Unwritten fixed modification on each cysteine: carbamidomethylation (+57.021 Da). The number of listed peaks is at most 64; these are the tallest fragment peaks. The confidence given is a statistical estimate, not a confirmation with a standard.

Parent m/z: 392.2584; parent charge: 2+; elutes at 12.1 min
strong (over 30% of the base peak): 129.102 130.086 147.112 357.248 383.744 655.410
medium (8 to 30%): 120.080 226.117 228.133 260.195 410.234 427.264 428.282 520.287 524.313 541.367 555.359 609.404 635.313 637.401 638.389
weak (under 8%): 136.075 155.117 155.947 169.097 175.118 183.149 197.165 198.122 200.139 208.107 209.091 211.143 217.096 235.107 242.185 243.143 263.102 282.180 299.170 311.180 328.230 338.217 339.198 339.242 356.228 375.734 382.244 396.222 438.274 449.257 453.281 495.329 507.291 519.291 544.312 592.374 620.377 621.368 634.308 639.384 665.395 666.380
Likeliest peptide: KNIAPLK (prob. 99%)
PTMs: none | Molecular formula: C36H66N10O9 | Monoisotopic mass: 782.5014 Da | Bond coverage: 6 of 6 | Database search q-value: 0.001 | Source protein: Vitellogenin-6 (vit-6, P18948) | Position in protein: 436-442 | Precursor neutral mass: 782.502 Da
Identified fragments: 129.10 y1-H2O; 130.09 y1-NH3; 147.11 y1; 169.10 AP internal; 183.15 PL-CO internal; 200.14 NI-CO internal; 211.14 PL internal; 226.12 b2-NH3; 228.13 NI internal; 242.19 y2-H2O; 243.14 b2; 260.20 y2; 282.18 IAP internal; 299.17 NIA internal; 328.23 a3; 338.22 b3-H2O; 339.20 b3-NH3; 356.23 b3; 357.25 y3; 383.74 parent-NH3(2+); 396.22 NIAP internal; 410.23 b4-NH3; 427.26 b4; 428.28 y4; 507.29 b5-NH3; 524.31 b5; 541.37 y5; 609.40 a6; 620.38 b6-NH3; 637.40 b6; 638.39 y6-NH3; 655.41 y6

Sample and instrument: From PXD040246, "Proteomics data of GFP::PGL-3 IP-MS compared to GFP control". The sample was taken from Caenorhabditis elegans. Experimental condition: material: embryos; treatment: heat stress (26 °C); extract: GFP-Trap immunoprecipitation. Proteolysis: trypsin. The peptide ions were fragmented by HCD; the mass spectrometer was Orbitrap Exploris 480.